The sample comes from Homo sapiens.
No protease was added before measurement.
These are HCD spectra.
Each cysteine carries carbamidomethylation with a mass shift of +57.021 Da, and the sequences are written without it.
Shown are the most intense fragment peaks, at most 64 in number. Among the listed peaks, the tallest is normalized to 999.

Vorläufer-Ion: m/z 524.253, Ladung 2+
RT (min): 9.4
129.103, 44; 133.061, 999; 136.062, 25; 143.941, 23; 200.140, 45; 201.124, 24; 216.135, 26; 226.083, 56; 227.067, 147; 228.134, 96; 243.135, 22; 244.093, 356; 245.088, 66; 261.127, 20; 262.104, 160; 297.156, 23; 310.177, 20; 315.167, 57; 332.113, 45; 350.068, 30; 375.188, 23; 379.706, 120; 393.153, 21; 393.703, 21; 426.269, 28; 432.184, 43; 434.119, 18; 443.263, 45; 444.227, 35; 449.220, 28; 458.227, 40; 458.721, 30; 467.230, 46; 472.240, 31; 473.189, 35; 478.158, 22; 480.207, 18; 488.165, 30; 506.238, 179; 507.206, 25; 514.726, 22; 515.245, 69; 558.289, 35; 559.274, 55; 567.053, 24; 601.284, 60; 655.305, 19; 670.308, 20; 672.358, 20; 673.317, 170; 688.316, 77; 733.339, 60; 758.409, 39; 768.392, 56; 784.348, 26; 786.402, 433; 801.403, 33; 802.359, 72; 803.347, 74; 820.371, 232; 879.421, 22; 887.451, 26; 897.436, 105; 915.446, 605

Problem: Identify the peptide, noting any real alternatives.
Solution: GGLSKDDIEN - 99%

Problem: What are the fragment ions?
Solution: {"133.061": "y1+", "200.140": "a3+", "201.124": "internal LS", "216.135": "internal SK", "228.134": "b3+", "243.135": "internal IE", "244.093": "y2-H2O+", "262.104": "y2+", "297.156": "b4-H2O+", "315.167": "b4+", "375.188": "y3+", "393.703": "b8++", "443.263": "b5+", "449.220": "b9-H2O++", "458.227": "b9++", "458.721": "y8-NH3++", "467.230": "y8++", "472.240": "internal KDDI", "473.189": "y4-NH3+", "515.245": "precursor-H2O++", "558.289": "b6+", "655.305": "b7-H2O+", "673.317": "b7+", "733.339": "y6+", "758.409": "a8+", "768.392": "b8-H2O+", "786.402": "b8+", "802.359": "y7-H2O+", "803.347": "y7-NH3+", "820.371": "y7+", "887.451": "a9+", "897.436": "b9-H2O+", "915.446": "b9+"}

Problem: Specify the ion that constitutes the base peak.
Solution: At m/z 133.061 the ion is y1+, which denotes the last residue (N), charge 1+.